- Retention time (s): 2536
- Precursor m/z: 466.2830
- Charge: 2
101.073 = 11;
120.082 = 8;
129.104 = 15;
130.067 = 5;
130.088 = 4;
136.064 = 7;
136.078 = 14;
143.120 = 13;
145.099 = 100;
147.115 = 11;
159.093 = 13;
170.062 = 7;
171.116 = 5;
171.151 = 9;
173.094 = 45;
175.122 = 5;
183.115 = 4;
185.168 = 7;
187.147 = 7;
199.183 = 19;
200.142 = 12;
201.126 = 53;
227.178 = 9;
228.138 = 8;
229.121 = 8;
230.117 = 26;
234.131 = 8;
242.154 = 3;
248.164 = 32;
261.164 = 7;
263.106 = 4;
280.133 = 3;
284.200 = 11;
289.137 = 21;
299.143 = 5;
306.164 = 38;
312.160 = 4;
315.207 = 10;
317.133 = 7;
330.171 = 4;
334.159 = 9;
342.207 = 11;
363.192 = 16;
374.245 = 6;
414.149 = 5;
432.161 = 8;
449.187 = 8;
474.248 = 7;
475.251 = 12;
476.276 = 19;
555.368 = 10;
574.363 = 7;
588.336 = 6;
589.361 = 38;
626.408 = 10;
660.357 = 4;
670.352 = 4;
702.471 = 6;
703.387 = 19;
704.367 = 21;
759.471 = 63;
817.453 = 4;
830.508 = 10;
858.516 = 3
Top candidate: TAGILLDTK
P(correct): 99%
Precursor error: +13.8 ppm
Explained peaks:
145.099 a(2)
759.471 y(7)
201.126 LD-CO internal
173.094 b(2)
589.361 y(5)
248.164 y(2)
230.117 b(3)
199.183 IL-CO internal
476.276 y(4)
363.192 y(3)
129.104 y(1)-H2O
143.120 GI-CO internal
342.207 LLD internal
284.200 GIL internal
147.115 y(1)
830.508 y(8)
227.178 IL internal
229.121 LD internal
171.116 GI internal
130.088 y(1)-NH3
330.171 LDT internal
312.160 LDT-H2O internal
242.154 AGI internal

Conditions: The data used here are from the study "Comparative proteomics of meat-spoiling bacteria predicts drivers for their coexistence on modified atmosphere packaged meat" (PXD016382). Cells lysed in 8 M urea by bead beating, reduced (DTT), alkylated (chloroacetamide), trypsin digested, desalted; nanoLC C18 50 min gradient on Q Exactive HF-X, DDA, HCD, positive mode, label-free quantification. Sample conditions: material: bacterial cells; medium: meat simulation medium; time: exponential growth phase. enzyme=trypsin. Data were collected with HCD fragmentation on Q Exactive HF-X.